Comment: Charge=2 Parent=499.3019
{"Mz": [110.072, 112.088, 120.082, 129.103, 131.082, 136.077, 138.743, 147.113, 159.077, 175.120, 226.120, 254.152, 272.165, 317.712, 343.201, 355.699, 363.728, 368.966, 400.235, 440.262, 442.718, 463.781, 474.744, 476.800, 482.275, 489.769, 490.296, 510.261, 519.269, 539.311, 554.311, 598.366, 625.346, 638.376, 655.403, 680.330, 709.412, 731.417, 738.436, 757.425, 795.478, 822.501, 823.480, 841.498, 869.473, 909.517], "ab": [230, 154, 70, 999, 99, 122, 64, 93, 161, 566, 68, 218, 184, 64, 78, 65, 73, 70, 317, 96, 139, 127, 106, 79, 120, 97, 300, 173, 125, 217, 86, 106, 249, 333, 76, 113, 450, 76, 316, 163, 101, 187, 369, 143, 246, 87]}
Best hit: ASLAVRPQR
Assignment confidence: 99%
Calculated mass: 996.5829 Da | Error: +6.4 ppm | Share of listed intensity explained: 50% | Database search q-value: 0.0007 | Organism: Acididesulfobacillus acetoxydans
Marked peaks:
y1	175.12
y3	400.24
y5	655.40
y6(2+)	363.73
y8(2+)	463.78
b2	159.08
b3	272.17
b4	343.20
b6	598.37
b8	823.48
y4-17	539.31
y5-17	638.38
y6-17	709.41
y7-17	822.50
y8-17	909.52
b3-18	254.15
a2	131.08
prec-18(2+)	490.30
int PQ	226.12
Imm-R-17	112.09

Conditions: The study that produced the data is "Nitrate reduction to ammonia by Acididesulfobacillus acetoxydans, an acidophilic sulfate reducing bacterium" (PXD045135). Material from Acididesulfobacillus acetoxydans was analysed. Conditions of this sample: strain: DSM 29876; material: cells; medium: anoxic basal medium with glycerol and yeast extract; time: mid-exponential phase; treatment: nitrate as electron acceptor (20 mM nitrate). Peptides were generated by digestion with trypsin. The measurements used Orbitrap Exploris 480 as the mass spectrometer and HCD for fragmentation.